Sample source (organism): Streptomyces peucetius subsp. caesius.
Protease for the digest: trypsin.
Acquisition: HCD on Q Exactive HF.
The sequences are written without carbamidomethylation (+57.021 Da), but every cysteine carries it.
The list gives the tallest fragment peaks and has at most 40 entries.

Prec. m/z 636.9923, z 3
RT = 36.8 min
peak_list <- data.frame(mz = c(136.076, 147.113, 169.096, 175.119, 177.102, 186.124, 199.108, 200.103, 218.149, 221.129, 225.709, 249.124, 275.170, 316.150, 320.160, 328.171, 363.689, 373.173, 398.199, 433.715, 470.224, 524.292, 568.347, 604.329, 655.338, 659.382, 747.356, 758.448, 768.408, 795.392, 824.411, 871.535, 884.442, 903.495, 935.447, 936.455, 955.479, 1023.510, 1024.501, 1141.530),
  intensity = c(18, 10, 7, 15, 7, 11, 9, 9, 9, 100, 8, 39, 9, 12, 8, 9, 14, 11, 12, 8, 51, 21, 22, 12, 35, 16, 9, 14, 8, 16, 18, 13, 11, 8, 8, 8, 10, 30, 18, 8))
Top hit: RAPAGAMASAAADLGKPGPEA (probable, 90%)
Modified residues: none
Formula: C80H133N25O27S
Calculated mass: 1907.9523 Da
Explained intensity: 34%
Cleavages seen: 9 of 20
Neutral mass: 1907.955 Da
Residues whose order the peaks leave open: R1-A6, S9-A10, A12-D13, L14-K16, P19-A21
Fragment assignments:
mz,ion
200.10,int. AGA
316.15,y3
328.17,b7^2+
363.69,b8^2+
373.17,y4
398.20,b9-H2O^2+
433.72,b10-H2O^2+
470.22,y5
524.29,b6
655.34,b7
795.39,b9-H2O
884.44,b10
955.48,b11
1141.53,b13